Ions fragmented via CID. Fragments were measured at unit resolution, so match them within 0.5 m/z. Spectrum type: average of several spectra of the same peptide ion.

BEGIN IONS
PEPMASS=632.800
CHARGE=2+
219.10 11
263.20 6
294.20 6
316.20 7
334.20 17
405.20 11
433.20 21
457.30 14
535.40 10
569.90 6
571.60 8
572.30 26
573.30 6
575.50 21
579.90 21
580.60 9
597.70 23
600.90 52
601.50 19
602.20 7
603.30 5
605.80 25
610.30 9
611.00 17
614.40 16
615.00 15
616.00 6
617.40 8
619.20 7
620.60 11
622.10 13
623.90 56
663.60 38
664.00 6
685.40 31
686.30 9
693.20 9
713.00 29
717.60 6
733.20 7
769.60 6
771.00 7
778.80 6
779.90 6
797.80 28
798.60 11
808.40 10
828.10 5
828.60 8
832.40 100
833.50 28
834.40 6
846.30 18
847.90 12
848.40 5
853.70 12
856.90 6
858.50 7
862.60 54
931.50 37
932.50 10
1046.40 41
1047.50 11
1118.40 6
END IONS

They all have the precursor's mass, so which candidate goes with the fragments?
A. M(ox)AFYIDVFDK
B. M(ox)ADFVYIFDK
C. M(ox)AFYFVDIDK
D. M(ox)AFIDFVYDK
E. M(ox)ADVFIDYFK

Option E. The matched b and y ions number 3 for A, 7 for B, 3 for C, 3 for D and 14 for E.

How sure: very high
Explained peaks:
- b2, 219.10
- y2, 294.20
- b3-H2O, 316.20
- b3, 334.20
- a4, 405.20
- b4, 433.20
- y3, 457.30
- y4, 572.30
- y4+i, 573.30
- p-H2O(2+), 623.90
- y5, 685.40
- y5+i, 686.30
- b6, 693.20
- b7, 808.40
- y6, 832.40
- y6+i, 833.50
- y7, 931.50
- y7+i, 932.50
- y8, 1046.40
- y8+i, 1047.50
- b9, 1118.40